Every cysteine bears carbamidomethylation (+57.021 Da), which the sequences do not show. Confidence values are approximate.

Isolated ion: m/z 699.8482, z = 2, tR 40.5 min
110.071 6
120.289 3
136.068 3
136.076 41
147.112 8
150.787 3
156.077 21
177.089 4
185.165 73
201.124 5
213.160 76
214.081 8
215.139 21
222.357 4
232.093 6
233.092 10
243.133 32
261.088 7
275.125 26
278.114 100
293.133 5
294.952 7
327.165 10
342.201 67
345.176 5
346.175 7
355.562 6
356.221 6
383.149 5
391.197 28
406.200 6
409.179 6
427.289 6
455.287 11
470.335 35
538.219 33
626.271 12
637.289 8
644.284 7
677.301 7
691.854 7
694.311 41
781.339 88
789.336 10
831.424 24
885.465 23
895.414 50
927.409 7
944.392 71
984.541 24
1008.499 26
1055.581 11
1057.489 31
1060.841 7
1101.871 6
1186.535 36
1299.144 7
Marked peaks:
- 110.071: imm H
- 136.076: imm Y
- 156.077: y1
- 185.165: a2
- 213.160: b2
- 215.139: int. LE-CO
- 243.133: int. LE
- 275.125: y2-H2O
- 293.133: y2
- 342.201: b3
- 356.221: int. LEL
- 383.149: int. GGMH
- 406.200: int. ELY
- 427.289: a4
- 455.287: b4
- 538.219: y5
- 637.289: y6
- 694.311: y7
- 781.339: y8
- 944.392: y9
- 1057.489: y10
- 1186.535: y11
Leading candidate: VLELYSGVGGMHH
Confidence: almost certain
Molecular formula: C62H95N17O18S
Residues whose order the peaks leave open: V1-L2, G9-M11

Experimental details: Biological source: Homo sapiens. Fragmentation | HCD.